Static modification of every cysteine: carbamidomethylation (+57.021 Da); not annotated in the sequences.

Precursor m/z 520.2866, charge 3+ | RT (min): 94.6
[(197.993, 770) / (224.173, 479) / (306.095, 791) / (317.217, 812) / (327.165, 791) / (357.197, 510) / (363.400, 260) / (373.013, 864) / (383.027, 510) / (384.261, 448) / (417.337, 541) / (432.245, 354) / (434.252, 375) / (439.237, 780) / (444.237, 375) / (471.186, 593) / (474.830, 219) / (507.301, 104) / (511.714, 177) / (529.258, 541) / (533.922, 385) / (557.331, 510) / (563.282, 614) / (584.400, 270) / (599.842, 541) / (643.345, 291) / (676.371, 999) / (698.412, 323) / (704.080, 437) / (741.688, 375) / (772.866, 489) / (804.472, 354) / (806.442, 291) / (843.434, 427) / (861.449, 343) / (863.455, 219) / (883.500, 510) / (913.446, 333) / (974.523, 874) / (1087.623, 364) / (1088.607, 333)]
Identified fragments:
y3 +GLK 317.22
y4 +D 432.25
y5 +M 563.28
y6 +L 676.37
y8 +GQ 861.45
y9 +I 974.52
y10 +I 1087.62
b6 698.41
b8 +GQ 883.50
y8-18 843.43
y11-17^2+ 599.84
Plausible peptides:
* DIDKIIGQLMDGLK | near certain
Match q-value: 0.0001
Precursor neutral mass: 1557.838 Da

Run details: The proteins were cleaved with trypsin. MS/MS acquired on timsTOF Pro.